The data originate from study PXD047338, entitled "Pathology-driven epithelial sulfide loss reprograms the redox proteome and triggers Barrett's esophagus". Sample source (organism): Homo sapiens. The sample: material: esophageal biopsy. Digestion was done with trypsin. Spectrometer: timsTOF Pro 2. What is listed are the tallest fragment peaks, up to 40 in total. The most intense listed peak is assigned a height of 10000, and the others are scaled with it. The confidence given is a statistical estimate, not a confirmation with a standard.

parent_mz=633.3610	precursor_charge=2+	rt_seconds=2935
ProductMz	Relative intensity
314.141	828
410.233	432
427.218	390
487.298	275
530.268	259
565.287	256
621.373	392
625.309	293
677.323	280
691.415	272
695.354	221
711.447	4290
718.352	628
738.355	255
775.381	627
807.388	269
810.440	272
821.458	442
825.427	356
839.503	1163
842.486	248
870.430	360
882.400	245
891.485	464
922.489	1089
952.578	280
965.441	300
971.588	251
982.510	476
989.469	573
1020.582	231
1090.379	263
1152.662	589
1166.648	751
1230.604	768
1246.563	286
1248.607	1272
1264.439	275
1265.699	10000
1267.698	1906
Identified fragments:
* 711.447 = y6
* 839.503 = y7
* 952.578 = y8
* 1152.662 = y10
* 427.218 = b4
Match: [Acetyl]-AAEIQPKPLTR
Conf.: 90%
Elemental formula: C56H96N16O17 | Backbone bonds with an ion: 4 of 10 | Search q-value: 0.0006 | From protein: WD repeat and FYVE domain-containing protein 2 (WDFY2, Q96P53) | Protein's organism: Homo sapiens